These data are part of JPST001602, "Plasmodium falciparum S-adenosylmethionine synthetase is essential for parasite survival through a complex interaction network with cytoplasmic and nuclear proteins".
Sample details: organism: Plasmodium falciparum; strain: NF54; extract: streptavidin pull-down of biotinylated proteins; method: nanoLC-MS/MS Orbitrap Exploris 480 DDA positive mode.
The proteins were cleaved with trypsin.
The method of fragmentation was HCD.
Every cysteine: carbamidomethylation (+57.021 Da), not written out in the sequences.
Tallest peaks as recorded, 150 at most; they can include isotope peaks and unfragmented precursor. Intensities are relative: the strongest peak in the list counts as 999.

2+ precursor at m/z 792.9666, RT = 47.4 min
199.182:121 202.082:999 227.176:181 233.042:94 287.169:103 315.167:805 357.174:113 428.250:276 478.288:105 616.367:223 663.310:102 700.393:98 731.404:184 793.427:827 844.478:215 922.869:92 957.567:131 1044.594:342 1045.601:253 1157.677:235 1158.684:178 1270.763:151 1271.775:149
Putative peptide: SNILLSLLDINEIK
Estimated confidence: 0.99
Modifications: none
Molecular formula: C71H125N17O23
Precursor mass error: +3.3 ppm
Share of listed intensity explained: 73%
Precursor neutral mass: 1583.919 Da
Marked peaks: 199.18 is internal IL-CO, 202.08 is b2, 227.18 is internal IL, 287.17 is a3, 315.17 is b3, 428.25 is b4, 616.37 is y5, 844.48 is y7, 957.57 is y8, 1044.59 is y9, 1045.60 is y9 M+1, 1157.68 is y10, 1158.68 is y10 M+1, 1270.76 is y11, 1271.78 is y11 M+1